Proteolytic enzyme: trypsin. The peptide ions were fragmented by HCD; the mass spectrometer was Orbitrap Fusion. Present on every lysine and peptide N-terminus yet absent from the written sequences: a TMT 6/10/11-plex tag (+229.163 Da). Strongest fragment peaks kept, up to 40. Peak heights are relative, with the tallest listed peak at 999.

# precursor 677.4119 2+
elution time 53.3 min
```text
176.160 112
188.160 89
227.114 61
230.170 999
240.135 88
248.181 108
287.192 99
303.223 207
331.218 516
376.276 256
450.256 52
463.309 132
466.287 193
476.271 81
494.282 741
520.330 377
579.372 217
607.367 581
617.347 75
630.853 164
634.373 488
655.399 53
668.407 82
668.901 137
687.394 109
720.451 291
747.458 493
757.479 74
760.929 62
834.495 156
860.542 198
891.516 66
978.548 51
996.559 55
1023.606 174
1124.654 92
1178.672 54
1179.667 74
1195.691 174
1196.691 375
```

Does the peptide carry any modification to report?
No reportable modification.

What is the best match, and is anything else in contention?
TYILNGSK
Assignment confidence: confident, 99%
Other contenders: n/a

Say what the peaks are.
tag ion at 230.170, a1 at 303.223, b1 at 331.218, y1 at 376.276, y2 at 463.309, a2 at 466.287, b2-18 at 476.271, b2 at 494.282, y3 at 520.330, a3 at 579.372, b3 at 607.367, y4-17 at 617.347, y4 at 634.373, prec-18^2 at 668.407, prec-17^2 at 668.901, b4 at 720.451, y5 at 747.458, b5 at 834.495, y6 at 860.542, b6 at 891.516, b7 at 978.548, y7 at 1023.606